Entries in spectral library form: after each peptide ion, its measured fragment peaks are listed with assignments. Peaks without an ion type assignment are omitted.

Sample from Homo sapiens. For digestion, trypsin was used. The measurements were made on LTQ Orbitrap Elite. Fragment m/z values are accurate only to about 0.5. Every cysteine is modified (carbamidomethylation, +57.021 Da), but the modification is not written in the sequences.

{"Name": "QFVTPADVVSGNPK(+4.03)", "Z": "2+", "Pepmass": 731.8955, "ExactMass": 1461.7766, "moz": [276.09, 357.24, 358.18, 359.19, 375.18, 376.18, 458.25, 459.20, 460.19, 476.30, 494.32, 506.27, 544.97, 605.52, 704.46, 723.03, 819.51, 820.45, 987.60, 988.56, 1088.61, 1089.65], "abundance": [2, 2, 4, 1, 5, 1, 4, 13, 3, 3, 9, 5, 10, 6, 6, 100, 4, 2, 41, 15, 13, 5], "ion": ["b2", "b3-H2O", "b3-NH3", "b3-NH3 isotope", "b3", "b3 isotope", "b4-H2O", "b4-NH3", "b4-NH3 isotope", "b4", "y10++", "y5", "y11++", "y6", "y7", "prec-H2O++", "y8", "y8 isotope", "y10", "y10 isotope", "y11", "y11 isotope"]}
ID confidence: 0.99

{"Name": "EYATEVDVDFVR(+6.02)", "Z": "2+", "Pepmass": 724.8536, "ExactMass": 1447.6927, "moz": [293.10, 346.19, 364.21, 427.31, 428.16, 447.24, 448.42, 465.21, 542.40, 543.59, 576.31, 577.46, 578.98, 594.32, 641.51, 675.38, 693.34, 715.85, 756.48, 757.50, 808.51, 855.56, 856.54, 889.48, 907.48, 966.58, 984.64, 985.65, 1022.54, 1023.71, 1085.64, 1086.61, 1138.80, 1139.87, 1151.59, 1156.72, 1157.75, 1250.73], "abundance": [5, 5, 3, 13, 3, 14, 3, 4, 42, 12, 31, 6, 8, 13, 14, 29, 18, 29, 100, 26, 7, 79, 27, 13, 5, 5, 44, 12, 6, 2, 26, 12, 3, 1, 2, 20, 8, 2], "ion": ["b2", "b3-H2O", "b3", "y3", "y3 isotope", "b4-H2O", "b4-H2O isotope", "b4", "y4", "y4 isotope", "b5-H2O", "b5-H2O isotope", "y10++", "b5", "y5", "b6-H2O", "b6", "prec-H2O++", "y6", "y6 isotope", "b7", "y7", "y7 isotope", "b8-H2O", "b8", "y8-H2O", "y8", "y8 isotope", "b9", "b9 isotope", "y9", "y9 isotope", "y10-H2O", "y10-H2O isotope", "b10-H2O", "y10", "y10 isotope", "b11-H2O"]}
ID confidence: 0.99

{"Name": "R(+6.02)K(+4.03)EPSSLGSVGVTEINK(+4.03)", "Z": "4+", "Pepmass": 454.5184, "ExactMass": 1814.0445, "moz": [151.07, 304.73, 370.36, 382.62, 404.78, 436.85, 526.55, 554.93, 604.51, 608.37, 719.69, 746.36], "abundance": [6, 21, 18, 25, 50, 100, 26, 88, 45, 32, 9, 7], "ion": ["y1", "b5++ or y5++", "b11+++", "y7++", "b7++", "b13+++", "b10++", "b11++", "y12++ or b12++", "y5 or b5", "b14++", "y7-H2O"]}
ID confidence: 0.98